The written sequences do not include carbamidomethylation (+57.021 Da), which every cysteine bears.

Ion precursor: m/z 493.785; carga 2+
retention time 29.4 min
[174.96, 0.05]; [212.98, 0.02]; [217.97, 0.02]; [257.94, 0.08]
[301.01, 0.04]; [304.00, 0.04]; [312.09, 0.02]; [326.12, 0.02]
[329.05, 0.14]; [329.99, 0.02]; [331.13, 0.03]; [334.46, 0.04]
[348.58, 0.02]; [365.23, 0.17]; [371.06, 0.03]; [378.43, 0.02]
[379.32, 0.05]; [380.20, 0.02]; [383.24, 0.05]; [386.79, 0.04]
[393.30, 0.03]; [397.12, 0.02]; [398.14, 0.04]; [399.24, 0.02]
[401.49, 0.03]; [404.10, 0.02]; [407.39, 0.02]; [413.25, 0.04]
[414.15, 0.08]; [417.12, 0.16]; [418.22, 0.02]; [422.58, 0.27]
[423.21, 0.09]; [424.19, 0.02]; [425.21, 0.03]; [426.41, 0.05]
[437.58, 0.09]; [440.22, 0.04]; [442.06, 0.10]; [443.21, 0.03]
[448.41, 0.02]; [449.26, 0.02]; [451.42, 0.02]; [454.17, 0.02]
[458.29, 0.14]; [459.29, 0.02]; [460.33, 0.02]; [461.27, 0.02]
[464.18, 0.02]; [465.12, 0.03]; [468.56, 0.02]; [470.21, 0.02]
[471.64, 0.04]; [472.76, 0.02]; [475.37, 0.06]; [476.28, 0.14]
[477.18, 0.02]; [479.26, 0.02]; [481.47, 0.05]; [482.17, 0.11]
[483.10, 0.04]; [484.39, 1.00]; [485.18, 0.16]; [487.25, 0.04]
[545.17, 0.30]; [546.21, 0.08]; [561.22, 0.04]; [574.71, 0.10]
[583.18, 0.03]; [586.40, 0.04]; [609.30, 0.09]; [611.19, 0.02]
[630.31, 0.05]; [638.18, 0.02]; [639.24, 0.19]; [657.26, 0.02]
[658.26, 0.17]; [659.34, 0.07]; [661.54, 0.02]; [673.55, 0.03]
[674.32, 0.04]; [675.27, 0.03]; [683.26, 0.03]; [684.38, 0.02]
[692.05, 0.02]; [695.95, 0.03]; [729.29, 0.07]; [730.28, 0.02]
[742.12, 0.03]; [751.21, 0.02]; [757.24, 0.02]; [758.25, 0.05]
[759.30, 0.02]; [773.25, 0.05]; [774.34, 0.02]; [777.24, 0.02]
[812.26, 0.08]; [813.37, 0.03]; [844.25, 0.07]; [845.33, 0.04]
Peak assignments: y(1) = 174.96 | y(2) = 304.00 | y(3) = 417.12 | y(4) = 545.17 | y(5) = 658.26 | y(6) = 729.29 | y(6) 2+ = 365.23 | y(7) = 844.25 | y(7) 2+ = 422.58 | y(8) 2+ = 458.29 | b(3) = 257.94 | b(4) = 329.05 | b(5) = 442.06 | b(7) = 683.26 | b(8) = 812.26 | precursor-H2O 2+ = 484.39 | y(3) isotope = 418.22 | b(5) isotope = 443.21 | y(4) isotope = 546.21 | y(5) isotope = 659.34 | y(6) isotope = 730.28 | b(8) isotope = 813.37 | y(7) isotope = 845.33
Proposed peptide: AADAIKLER - 99%
Molecular formula: C42H75N13O14 | Matched intensity: 51% | Protein's organism: Mus musculus | Termini: one end was not made by the enzyme | Residues the ladder does not order: none

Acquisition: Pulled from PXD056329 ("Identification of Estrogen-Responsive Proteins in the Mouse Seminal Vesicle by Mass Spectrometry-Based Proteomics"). Sample: Mus musculus. Sample conditions: strain: CD-1; material: seminal vesicle; health: orchidectomized; treatment: vehicle (corn oil); time: 5 days daily injection, 24 h after last dose. For digestion, trypsin was used. For these measurements the instrument was LTQ Orbitrap Velos. Fragment m/z values are accurate only to about 0.5.